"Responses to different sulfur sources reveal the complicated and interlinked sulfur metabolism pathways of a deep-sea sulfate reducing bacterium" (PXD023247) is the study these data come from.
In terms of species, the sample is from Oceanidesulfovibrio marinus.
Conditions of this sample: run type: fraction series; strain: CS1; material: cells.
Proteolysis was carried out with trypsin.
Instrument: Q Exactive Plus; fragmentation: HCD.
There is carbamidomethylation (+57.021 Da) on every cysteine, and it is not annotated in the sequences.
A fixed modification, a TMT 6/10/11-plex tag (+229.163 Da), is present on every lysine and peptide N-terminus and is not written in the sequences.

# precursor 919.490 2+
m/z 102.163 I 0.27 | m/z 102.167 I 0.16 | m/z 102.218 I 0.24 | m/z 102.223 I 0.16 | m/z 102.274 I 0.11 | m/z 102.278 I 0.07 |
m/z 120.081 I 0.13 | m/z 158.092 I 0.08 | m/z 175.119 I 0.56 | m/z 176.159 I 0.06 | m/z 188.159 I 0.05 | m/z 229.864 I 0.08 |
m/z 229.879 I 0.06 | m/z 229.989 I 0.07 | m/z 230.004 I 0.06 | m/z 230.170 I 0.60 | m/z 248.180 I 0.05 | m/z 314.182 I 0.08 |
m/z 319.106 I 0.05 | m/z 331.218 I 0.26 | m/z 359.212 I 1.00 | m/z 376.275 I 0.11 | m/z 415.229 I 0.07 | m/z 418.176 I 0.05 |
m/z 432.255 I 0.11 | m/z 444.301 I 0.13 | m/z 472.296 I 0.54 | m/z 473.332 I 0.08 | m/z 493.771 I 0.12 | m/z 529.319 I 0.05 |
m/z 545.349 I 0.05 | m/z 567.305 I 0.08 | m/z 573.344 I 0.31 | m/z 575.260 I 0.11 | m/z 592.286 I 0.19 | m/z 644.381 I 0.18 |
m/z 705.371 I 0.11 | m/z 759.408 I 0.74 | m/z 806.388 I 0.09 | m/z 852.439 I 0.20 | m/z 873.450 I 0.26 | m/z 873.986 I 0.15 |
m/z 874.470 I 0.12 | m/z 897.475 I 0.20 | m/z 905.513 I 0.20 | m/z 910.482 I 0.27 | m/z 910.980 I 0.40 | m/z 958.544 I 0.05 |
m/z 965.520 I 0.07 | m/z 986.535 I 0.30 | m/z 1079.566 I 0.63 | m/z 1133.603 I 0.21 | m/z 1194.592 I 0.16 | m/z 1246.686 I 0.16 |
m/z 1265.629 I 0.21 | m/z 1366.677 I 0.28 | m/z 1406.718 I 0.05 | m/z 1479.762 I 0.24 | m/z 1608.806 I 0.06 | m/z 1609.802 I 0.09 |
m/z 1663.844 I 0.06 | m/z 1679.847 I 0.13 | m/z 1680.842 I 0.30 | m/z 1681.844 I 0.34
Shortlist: {"ELTADNIFICTGVR": "very strong"}
Modified residues: only the fixed ones
Elemental formula: C77[13C]4H133N20[15N]O25S
Theoretical neutral mass: 1836.9607 Da
Cleavages seen: 11 of 13
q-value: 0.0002
Precursor neutral mass: 1836.965 Da
Residues whose order the peaks leave open: T11-V13
Interpreted peaks:
175.119  y1
432.255  y4
592.286  y5
705.371  y6
852.439  y7
965.520  y8
1079.566  y9
1194.592  y10
1265.629  y11
1366.677  y12
1479.762  y13
359.212  b1
472.296  b2
573.344  b3
644.381  b4
759.408  b5
873.450  b6
986.535  b7
1133.603  b8
1246.686  b9
1406.718  b10
1663.844  b13
158.092  y1-17
314.182  y3-17
415.229  y4-17
575.260  y5-17
331.218  a1
444.301  a2
545.349  a3
958.544  a7
910.482  precursor-18^2+
910.980  precursor-17^2+
319.106  int(CTG)
418.176  int(CTGV)
120.081  F immonium
230.170  tag ion